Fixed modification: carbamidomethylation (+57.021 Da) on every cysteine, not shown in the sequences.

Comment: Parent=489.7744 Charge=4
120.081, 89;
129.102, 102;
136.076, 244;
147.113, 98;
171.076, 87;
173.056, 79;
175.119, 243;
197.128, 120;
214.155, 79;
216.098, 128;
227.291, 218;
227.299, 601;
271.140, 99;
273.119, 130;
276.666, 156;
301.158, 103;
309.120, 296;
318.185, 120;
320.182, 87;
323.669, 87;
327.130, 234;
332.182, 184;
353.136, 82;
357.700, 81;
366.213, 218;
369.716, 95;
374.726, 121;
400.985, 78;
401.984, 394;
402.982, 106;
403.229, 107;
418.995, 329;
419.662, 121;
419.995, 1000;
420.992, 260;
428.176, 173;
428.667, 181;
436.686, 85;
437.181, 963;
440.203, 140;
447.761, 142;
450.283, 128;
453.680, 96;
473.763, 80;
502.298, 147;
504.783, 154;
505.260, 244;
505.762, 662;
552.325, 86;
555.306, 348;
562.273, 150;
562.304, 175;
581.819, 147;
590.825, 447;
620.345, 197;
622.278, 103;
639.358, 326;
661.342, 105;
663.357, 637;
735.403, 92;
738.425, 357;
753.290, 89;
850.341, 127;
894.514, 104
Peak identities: {"y1": 175.12, "y3": 403.23, "y4": 502.30, "y5": 639.36, "y5 2+": 320.18, "y6": 738.43, "y6 2+": 369.72, "y8": 894.51, "y8 2+": 447.76, "y9 2+": 504.78, "y10 2+": 555.31, "y11 2+": 590.83, "b6": 663.36, "b6 2+": 332.18, "y2-NH3": 273.12, "y11-H2O 2+": 581.82, "b6-NH3 2+": 323.67, "int(NGV)": 271.14}
Proposed peptides:
#1 IIHGNQIATNGVVHVIDR, 0.99
Error: -0.8 ppm
Explained intensity: 29%
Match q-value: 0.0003
From protein: Periostin (POSTN, Q15063)
Protein positions: 211-228
Precursor neutral mass: 1955.068 Da
Stretches of unproven order: I1-Q6, G11-V12, I16-D17

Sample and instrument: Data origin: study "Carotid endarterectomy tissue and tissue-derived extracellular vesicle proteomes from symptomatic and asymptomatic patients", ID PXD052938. In terms of species, the sample is from Homo sapiens. The peptides result from digestion with trypsin. Precursors were fragmented using HCD; instrument: Orbitrap Exploris 480.